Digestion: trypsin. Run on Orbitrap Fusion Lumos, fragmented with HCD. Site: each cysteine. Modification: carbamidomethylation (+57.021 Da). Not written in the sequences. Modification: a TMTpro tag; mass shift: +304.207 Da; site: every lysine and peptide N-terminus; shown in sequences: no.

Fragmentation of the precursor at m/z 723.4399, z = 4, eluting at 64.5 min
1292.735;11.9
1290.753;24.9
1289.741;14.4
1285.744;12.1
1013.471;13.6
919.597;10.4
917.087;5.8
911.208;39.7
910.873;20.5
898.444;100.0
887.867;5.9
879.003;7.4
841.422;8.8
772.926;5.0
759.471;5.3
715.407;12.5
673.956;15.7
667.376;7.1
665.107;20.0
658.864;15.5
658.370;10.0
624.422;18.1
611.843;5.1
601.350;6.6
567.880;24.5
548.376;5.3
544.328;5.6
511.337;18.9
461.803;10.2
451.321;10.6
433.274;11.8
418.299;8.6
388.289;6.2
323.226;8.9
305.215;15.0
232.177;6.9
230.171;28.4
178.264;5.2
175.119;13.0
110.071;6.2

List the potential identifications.
QGKVIIVVKDGPGFYTTR
Match probability: 0.99

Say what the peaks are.
898.444 = y8; 567.880 = b5^2+; 665.107 = b10^3+; 511.337 = b4^2+; 624.422 = b6^2+; 673.956 = b7^2+; 305.215 = cleaved tag; 1013.471 = y9; 175.119 = y1; 433.274 = b1; 461.803 = b3^2+; 841.422 = y7; 879.003 = y13^2+; 772.926 = y11^2+

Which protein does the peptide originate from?
Trifunctional enzyme subunit alpha, mitochondrial (Hadha, Q8BMS1), residues 532 to 549.

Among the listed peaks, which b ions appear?
b1, b3, b4, b5, b6, b7 and b10.

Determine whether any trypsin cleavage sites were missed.
Cleavage was missed after K3 and K9, for a total of 2.